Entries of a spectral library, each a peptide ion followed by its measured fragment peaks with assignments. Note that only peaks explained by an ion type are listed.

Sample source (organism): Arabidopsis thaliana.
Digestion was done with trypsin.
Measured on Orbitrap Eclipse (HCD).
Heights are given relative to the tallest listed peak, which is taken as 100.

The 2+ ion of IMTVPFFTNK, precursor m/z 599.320
753.3902/100.0 = y6
217.1355/67.8 = a2
245.1294/39.2 = b2
328.1676/31.0 = b3-H2O
953.5075/24.7 = y8
86.0956/24.2 = imm(L/I)
346.1779/21.2 = b3
362.2011/14.4 = y3
509.2694/12.8 = y4
129.1015/12.4 = y1-H2O
427.2354/9.5 = b4-H2O
392.1968/9.0 = int. PFF
852.4557/8.8 = y7
736.3679/8.1 = y6-NH3
377.1987/8.0 = y6++
735.3791/7.2 = y6-H2O
120.0801/6.3 = imm(F)
215.0835/5.7 = int. MT-H2O
261.1545/5.5 = y2
233.0941/5.1 = int. MT
147.1119/4.2 = y1
1084.5378/3.9 = y9
Confidence: 99%

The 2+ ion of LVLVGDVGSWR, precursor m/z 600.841
776.3682/100.0 = y7
213.1586/84.0 = b2
185.1637/78.5 = a2
988.5186/61.0 = y9
875.4351/54.2 = y8
604.3178/38.8 = y5
86.0957/30.5 = imm(L/I)
326.2427/26.1 = b3
505.2508/13.7 = y4
175.1179/12.2 = y1
719.3425/12.2 = y6
Confidence: 99%

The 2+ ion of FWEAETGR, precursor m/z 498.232
662.3093/100.0 = y6
533.2666/46.8 = y5
120.0803/46.5 = imm(F)
306.1591/41.3 = a2
334.1541/24.6 = b2
333.1867/14.9 = y3
644.2926/13.4 = y6-H2O
462.2308/11.3 = y4
848.3837/10.9 = y7
416.1843/10.6 = y7-NH3++
159.0912/9.4 = imm(W)
Confidence: 99%

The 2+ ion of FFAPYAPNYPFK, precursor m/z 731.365
267.1489/100.0 = a2
295.1436/70.2 = b2
120.0803/59.3 = imm(F)
765.3918/55.8 = y6
391.2363/48.1 = y3
1096.5420/37.9 = y9
836.4306/31.6 = y7
999.4836/31.1 = y8
233.1286/30.5 = int. PY-CO
261.1248/28.0 = int. PY
548.7756/22.9 = y9++
Confidence: 99%

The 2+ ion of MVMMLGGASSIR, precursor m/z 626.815
647.3481/100.0 = y7
231.1153/61.6 = b2
1022.5038/60.1 = y10
203.1205/59.9 = a2
760.4293/58.4 = y8
362.1558/43.3 = b3
891.4715/34.8 = y9
175.1178/28.9 = y1
590.3152/23.2 = y6
104.0527/18.3 = imm(M)
Confidence: 99%

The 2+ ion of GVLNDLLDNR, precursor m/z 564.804
859.4375/100.0 = y7
86.0971/99.5 = imm(L/I)
129.1035/76.7 = a2
289.1659/57.5 = y2
517.2806/53.9 = y4
745.3948/53.8 = y6
630.3656/50.3 = y5
972.5231/45.7 = y8
157.0988/38.7 = b2
404.1944/38.0 = y3
343.1658/21.6 = int. LND
842.4121/15.1 = y7-NH3
228.1373/13.8 = int. LN
175.1209/11.3 = y1
955.4918/11.0 = y8-NH3
270.1840/10.2 = b3
482.2289/6.6 = b5-NH3
87.0561/6.3 = imm(N)
200.1420/6.0 = int. LN-CO
272.1364/5.5 = y2-NH3
230.0786/5.0 = int. ND
555.8063/4.9 = p-H2O++
500.2535/4.6 = y4-NH3
Confidence: 99%